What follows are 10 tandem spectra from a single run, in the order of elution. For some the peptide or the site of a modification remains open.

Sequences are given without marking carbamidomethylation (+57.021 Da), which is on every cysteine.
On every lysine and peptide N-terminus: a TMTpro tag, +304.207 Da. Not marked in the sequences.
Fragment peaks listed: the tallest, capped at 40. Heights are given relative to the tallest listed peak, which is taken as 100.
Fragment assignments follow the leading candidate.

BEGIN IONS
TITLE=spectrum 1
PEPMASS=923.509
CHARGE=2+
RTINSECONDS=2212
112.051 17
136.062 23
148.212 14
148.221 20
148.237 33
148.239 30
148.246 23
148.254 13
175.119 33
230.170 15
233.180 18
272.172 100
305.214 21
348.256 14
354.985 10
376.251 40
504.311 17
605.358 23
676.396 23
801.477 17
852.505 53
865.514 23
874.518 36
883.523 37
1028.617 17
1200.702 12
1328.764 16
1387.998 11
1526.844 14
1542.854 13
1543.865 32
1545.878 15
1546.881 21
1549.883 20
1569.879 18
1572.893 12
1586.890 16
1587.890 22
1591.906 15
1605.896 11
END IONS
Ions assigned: 175.119 y1 | 272.172 y2 | 376.251 b1 | 504.311 b2 | 605.358 b3 | 676.396 b4 | 348.256 a1 | 874.518 prec-H3PO4(2+) | 305.214 intact tag
Best match: AQTAPTKTS(ph)PR
Est. probability: 80%
Other contenders: AQTAPT(ph)KTSPR 10%; AQTAPTKT(ph)SPR 5%
Same sequence; the site is what is uncertain.
Protein's organism: Homo sapiens

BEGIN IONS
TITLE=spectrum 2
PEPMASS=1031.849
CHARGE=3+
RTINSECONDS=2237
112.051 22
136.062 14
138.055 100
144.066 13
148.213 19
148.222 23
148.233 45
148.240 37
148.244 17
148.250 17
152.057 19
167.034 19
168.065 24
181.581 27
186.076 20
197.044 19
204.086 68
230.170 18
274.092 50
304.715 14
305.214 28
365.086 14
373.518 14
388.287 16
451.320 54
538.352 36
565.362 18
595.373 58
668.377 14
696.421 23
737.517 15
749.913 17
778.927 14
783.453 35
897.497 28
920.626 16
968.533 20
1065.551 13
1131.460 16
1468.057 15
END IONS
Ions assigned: 451.320 y1 | 538.352 y2 | 595.373 y3 | 696.421 y4 | 783.453 y5 | 897.497 y6 | 968.533 y7 | 737.517 b1 | 1065.551 y8-NH3 | 305.214 intact tag
Best match: KNS(ph)TSSTSNSSAGNNANSTGSK
Est. probability: 15%
Other contenders: KNSTSSTS(ph)NSSAGNNANSTGSK 10%; KNSTSS(ph)TSNSSAGNNANSTGSK 10%; KNSTSSTSNSS(ph)AGNNANSTGSK 10%
Same sequence; the site is what is uncertain.

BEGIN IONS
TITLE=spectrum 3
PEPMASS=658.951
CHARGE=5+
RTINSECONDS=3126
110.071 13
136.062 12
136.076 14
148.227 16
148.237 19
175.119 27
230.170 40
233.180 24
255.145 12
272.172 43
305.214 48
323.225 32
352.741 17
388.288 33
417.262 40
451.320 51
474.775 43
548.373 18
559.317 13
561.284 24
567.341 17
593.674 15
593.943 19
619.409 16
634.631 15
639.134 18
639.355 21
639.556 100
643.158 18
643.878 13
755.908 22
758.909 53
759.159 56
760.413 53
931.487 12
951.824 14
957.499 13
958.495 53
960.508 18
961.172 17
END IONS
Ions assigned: 175.119 y1 | 272.172 y2 | 352.741 y3(2+) | 417.262 y4(2+) | 474.775 y5(2+) | 255.145 y2-NH3 | 639.355 prec-H3PO4(5+) | 305.214 intact tag
Best match: KSS(ph)SISEEKGDSDDEKPR
Est. probability: 20%
Other contenders: KSSS(ph)ISEEKGDSDDEKPR 20%; KSSSISEEKGDS(ph)DDEKPR 15%; KS(ph)SSISEEKGDSDDEKPR 15%
Same sequence; the site is what is uncertain.

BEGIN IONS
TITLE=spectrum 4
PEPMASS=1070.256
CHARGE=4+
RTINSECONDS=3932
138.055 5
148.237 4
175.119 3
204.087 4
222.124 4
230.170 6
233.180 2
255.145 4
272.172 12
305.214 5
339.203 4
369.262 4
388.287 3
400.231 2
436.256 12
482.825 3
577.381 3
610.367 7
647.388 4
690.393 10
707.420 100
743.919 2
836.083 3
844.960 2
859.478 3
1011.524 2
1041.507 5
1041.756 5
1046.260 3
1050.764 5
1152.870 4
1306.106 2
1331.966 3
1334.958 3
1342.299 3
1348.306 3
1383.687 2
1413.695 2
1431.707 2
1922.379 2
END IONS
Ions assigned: 175.119 y1 | 272.172 y2 | 400.231 y3 | 610.367 y5 | 707.420 y6 | 1431.707 y14 | 369.262 b1(2+) | 482.825 b3(2+) | 743.919 b9(2+) | 255.145 y2-NH3 | 690.393 y6-NH3 | 1413.695 y14-H2O | 339.203 PLQ internal | 436.256 PPLQ internal | 305.214 intact tag
Best match: KLNSSSSSSS(ph)NSSNEREDFDSTSSSSSTPPLQPR
Est. probability: 15%
Other contenders: KLNSSSSSSSNS(ph)SNEREDFDSTSSSSSTPPLQPR 15%; KLNSSSSSSSNSS(ph)NEREDFDSTSSSSSTPPLQPR 15%
Same sequence; the site is what is uncertain.

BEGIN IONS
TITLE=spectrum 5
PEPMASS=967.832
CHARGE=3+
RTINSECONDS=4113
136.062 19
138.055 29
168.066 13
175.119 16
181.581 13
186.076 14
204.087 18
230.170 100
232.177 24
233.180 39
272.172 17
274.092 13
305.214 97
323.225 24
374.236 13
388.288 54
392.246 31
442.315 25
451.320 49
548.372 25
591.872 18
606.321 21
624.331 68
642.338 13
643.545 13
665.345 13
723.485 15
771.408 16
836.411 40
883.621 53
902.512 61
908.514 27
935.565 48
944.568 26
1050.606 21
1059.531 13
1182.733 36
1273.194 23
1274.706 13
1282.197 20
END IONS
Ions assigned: 451.320 y1 | 883.621 y2 | 442.315 y2(2+) | 1182.733 y5 | 591.872 y5(2+) | 392.246 b1 | 935.565 y9-H3PO4(2+) | 624.331 b3-H3PO4 | 836.411 b5-H3PO4 | 305.214 intact tag
Best match: SYS(ph)PDGKES(ph)PSDKK
Est. probability: 85%
Other contenders: none close
Elemental formula: C96[13C]28H203N21[15N]8O44P2; Bond coverage: 4 of 13; Protein's organism: Homo sapiens

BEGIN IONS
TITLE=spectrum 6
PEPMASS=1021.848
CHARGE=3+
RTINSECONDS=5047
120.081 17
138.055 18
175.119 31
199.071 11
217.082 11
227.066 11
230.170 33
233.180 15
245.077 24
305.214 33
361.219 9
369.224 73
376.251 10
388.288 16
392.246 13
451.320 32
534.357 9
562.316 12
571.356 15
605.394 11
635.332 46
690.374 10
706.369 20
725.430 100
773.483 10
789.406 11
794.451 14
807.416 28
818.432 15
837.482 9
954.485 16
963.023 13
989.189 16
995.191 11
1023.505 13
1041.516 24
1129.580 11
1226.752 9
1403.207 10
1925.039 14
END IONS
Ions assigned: 175.119 y1 | 361.219 y3 | 571.356 y5 | 725.430 y7 | 392.246 b1 | 635.332 b3 | 706.369 b4 | 807.416 b5 | 954.485 b6 | 1041.516 b7 | 794.451 y8-H3PO4 | 1226.752 y9-H3PO4 | 818.432 y12-NH3(2+) | 1925.039 y16-H3PO4 | 963.023 y16-H3PO4(2+) | 789.406 b5-H2O | 1023.505 b7-H2O | 989.189 prec-H3PO4(3+) | 199.071 SE-H2O internal | 217.082 SE internal | 120.081 immonium F | 305.214 intact tag
Best match: SQDATFSPGSEQAEKS(ph)PGPIVSR
Est. probability: 99%
Other contenders: none close
Elemental formula: C116[13C]14H210N31[15N]4O47P; Bond coverage: 10 of 22; Protein's organism: Homo sapiens

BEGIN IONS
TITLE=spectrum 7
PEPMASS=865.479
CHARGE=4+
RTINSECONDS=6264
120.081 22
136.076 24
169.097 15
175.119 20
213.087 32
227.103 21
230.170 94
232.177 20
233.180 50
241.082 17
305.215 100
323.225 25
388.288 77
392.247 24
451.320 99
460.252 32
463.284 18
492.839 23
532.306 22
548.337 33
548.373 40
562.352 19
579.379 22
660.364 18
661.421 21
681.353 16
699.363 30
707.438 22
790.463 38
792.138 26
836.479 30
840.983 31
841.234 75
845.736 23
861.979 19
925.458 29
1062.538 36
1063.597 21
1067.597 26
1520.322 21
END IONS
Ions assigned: 451.320 y1 | 579.379 y2 | 707.438 y3 | 836.479 y4 | 392.247 b1 | 463.284 b2 | 562.352 y2-NH3 | 532.306 b3-H3PO4 | 660.364 b4-H3PO4 | 1062.538 b8-H3PO4 | 861.979 b11-H3PO4(2+) | 840.983 prec-H3PO4(4+) | 661.421 LDK internal | 305.215 intact tag | 841.234 prec-H3PO4(4+) M+1
Best match: SAS(ph)QSSLDKLDQELKEQQK
Est. probability: 75%
Other contenders: SASQS(ph)SLDKLDQELKEQQK 10%; SASQSS(ph)LDKLDQELKEQQK 10%
Same sequence; the site is what is uncertain.
Protein's organism: Homo sapiens

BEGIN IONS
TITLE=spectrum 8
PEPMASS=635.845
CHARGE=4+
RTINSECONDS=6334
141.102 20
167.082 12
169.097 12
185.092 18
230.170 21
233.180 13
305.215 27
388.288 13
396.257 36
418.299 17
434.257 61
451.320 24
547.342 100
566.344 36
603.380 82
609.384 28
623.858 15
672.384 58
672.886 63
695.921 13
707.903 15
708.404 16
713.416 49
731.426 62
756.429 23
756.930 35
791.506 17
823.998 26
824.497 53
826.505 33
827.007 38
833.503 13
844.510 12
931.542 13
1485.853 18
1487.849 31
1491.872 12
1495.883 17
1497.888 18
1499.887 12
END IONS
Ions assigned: 791.506 y4 | 396.257 y4(2+) | 434.257 b1 | 547.342 b2 | 731.426 b4 | 844.510 b5 | 931.542 b6 | 566.344 y8-H3PO4(2+) | 623.858 y9-H3PO4(2+) | 672.384 y10-H3PO4(2+) | 707.903 y11-H3PO4(2+) | 756.429 y12-H3PO4(2+) | 713.416 b4-H2O | 826.505 b5-H2O | 141.102 PA-CO internal | 167.082 PS-H2O internal | 169.097 PA internal | 185.092 PS internal | 305.215 intact tag | 672.886 y10-H3PO4(2+) M+1 | 708.404 y11-H3PO4(2+) M+1 | 756.930 y12-H3PO4(2+) M+1
Best match: ELPSLSPAPDTGLS(ph)PSKR
Est. probability: 80%
Other contenders: ELPSLSPAPDT(ph)GLSPSKR 20%
Same sequence; the site is what is uncertain.
Protein's organism: Homo sapiens

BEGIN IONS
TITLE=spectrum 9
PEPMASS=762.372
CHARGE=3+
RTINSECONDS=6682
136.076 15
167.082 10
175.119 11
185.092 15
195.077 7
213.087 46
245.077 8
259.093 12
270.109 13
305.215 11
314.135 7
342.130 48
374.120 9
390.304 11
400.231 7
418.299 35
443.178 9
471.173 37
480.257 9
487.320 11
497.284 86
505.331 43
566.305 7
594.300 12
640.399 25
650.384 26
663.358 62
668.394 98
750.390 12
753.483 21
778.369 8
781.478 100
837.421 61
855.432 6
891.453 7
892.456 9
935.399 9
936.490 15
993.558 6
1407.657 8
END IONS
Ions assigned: 175.119 y1 | 400.231 y3 | 497.284 y4 | 935.399 y8 | 418.299 b1 | 505.331 b2 | 668.394 b3 | 781.478 b4 | 993.558 b6 | 480.257 y4-NH3 | 566.305 y5-H3PO4 | 663.358 y6-H3PO4 | 750.390 y7-H3PO4 | 837.421 y8-H3PO4 | 936.490 y9-H3PO4 | 487.320 b2-H2O | 650.384 b3-H2O | 390.304 a1 | 640.399 a3 | 753.483 a4 | 167.082 SP-H2O internal | 185.092 SP internal | 213.087 PD internal | 245.077 DE internal | 259.093 EE internal | 342.130 PDE internal | 374.120 DEE internal | 471.173 PDEE internal | 136.076 immonium Y | 305.215 intact tag
Best match: ISYIPDEEVSSPS(ph)PPQR
Est. probability: 99%
Other contenders: none close
Elemental formula: C91[13C]7H155N22[15N]2O36P; Bond coverage: 9 of 16; Protein's organism: Homo sapiens

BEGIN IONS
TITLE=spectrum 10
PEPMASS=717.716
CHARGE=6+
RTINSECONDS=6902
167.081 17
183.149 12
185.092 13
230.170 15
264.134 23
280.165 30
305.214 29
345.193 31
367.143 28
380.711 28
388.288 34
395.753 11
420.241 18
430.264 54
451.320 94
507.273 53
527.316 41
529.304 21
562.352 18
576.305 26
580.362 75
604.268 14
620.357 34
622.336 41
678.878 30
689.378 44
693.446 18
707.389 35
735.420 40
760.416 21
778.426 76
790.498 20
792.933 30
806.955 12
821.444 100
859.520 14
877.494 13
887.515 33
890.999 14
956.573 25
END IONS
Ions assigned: 451.320 y1 | 580.362 y2 | 693.446 y3 | 790.498 y4 | 395.753 y4(2+) | 576.305 y7(2+) | 420.241 b1 | 507.273 b2 | 620.357 b3 | 707.389 b4 | 778.426 b5 | 877.494 b6 | 806.955 b10(2+) | 562.352 y2-H2O | 859.520 y5-H3PO4 | 430.264 y5-H3PO4(2+) | 956.573 y6-H3PO4 | 527.316 y7-H3PO4(2+) | 689.378 b4-H2O | 760.416 b5-H2O | 890.999 b12-H3PO4(2+) | 167.081 PS-H2O internal | 185.092 PS internal | 305.214 intact tag
Best match: DSISAVSSEKVS(ph)PSKSPSLSPSPPS(ph)PLEK
Est. probability: 55%
Other contenders: DSISAVSSEKVSPSKSPSLS(ph)PSPPS(ph)PLEK 10%; DSISAVSSEKVSPSKSPSLSPS(ph)PPS(ph)PLEK 10%; DSISAVSSEKVSPSKS(ph)PSLSPSPPS(ph)PLEK 10%
Same sequence; the site is what is uncertain.
Protein's organism: Homo sapiens

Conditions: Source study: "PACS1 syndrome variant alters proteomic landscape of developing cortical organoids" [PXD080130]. The biological source of the sample is Homo sapiens. Recorded for this sample: material: cortical organoids. Protease used: trypsin. Fragmentation was carried out by HCD, with Orbitrap Fusion Lumos as the instrument.